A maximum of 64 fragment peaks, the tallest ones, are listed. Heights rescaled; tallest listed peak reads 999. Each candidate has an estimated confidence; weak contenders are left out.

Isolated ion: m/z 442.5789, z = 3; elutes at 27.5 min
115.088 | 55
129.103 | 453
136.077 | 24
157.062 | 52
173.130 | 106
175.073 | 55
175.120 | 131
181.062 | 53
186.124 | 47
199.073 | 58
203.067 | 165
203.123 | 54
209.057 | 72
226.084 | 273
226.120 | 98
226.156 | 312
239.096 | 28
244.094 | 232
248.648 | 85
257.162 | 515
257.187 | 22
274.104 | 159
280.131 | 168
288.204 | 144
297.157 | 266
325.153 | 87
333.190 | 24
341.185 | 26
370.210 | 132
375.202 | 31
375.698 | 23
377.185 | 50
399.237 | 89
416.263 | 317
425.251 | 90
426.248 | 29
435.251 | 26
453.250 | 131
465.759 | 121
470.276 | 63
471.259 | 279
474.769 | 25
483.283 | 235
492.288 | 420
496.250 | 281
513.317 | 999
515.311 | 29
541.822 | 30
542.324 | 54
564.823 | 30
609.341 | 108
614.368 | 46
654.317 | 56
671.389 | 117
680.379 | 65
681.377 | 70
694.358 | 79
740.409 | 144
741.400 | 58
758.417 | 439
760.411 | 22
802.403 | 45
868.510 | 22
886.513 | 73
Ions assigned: 175.120 = y1, 226.084 = b2-H2O, 226.120 = int PQ, 226.156 = int PK, 244.094 = b2, 248.648 = y4-NH3^2+, 257.162 = y4^2+, 288.204 = y2, 325.153 = b3-H2O, 370.210 = int PKSG, 399.237 = y3-NH3, 416.263 = y3, 435.251 = y8-NH3^2+, 471.259 = int PKSGT, 483.283 = y9-H2O^2+, 492.288 = y9^2+, 513.317 = y4, 541.822 = y10^2+, 614.368 = y5, 671.389 = y6, 694.358 = b7-H2O, 740.409 = y7-H2O, 758.417 = y7, 868.510 = y8-H2O, 886.513 = y8
Candidates:
* ENVPKSGTPQLR, probability 99%
Molecular formula: C56H96N18O19
Explained intensity: 62%
Backbone bonds with an ion: 10 of 11
From protein: Galectin-8 (LGALS8, O00214)
Protein's organism: Homo sapiens

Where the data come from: Sampled organism(s): Homo sapiens. The peptides come from proteins digested with trypsin. Frag. method: HCD.